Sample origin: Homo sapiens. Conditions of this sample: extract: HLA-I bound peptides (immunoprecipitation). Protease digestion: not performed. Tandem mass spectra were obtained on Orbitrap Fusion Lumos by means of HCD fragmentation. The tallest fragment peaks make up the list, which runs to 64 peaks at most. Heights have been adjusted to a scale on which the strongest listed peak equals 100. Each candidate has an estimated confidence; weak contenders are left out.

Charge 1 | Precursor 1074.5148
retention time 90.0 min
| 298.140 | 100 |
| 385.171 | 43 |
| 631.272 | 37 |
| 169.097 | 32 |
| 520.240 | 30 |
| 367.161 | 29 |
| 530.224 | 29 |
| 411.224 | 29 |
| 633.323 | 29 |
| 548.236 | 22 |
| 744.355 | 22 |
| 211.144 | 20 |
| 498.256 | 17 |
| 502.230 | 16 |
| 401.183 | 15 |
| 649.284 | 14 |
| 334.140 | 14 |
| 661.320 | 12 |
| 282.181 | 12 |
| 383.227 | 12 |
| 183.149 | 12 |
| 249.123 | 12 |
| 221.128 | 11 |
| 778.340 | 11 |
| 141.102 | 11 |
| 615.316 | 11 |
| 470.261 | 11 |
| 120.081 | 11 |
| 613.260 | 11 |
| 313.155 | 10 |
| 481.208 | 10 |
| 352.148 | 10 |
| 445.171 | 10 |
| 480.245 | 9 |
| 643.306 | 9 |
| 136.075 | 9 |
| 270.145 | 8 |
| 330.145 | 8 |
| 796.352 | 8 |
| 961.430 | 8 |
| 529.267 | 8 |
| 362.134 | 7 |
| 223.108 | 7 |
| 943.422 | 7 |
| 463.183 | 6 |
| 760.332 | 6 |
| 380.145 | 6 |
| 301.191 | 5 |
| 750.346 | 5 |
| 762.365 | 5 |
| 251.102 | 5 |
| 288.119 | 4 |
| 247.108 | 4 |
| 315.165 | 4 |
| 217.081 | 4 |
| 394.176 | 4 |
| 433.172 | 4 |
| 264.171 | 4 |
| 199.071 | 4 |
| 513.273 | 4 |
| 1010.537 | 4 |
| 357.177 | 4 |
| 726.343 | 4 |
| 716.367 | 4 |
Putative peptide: IPAESYTFF
P(correct): 65%
Other candidates: PAESYTFFI [30%]
Measured neutral mass: 1073.508 Da
Identified fragments under the best match: y2 (313.155); y8 (961.430); b2 (211.144); b3 (282.181); b4 (411.224); b5 (498.256); b6 (661.320); b7 (762.365); y8-H2O (943.422); b5-H2O (480.245); b6-H2O (643.306); b7-H2O (744.355); a2 (183.149); a4 (383.227); a5 (470.261); a6 (633.323); internal-AES (288.119); internal-PAE (298.140); internal-SYT-H2O (334.140); internal-SYT (352.148); internal-ESY-H2O (362.134); internal-ESY (380.145); internal-PAES (385.171); internal-PAESY (548.236); internal-PAESYT (649.284); imm(F) (120.081); imm(Y) (136.075)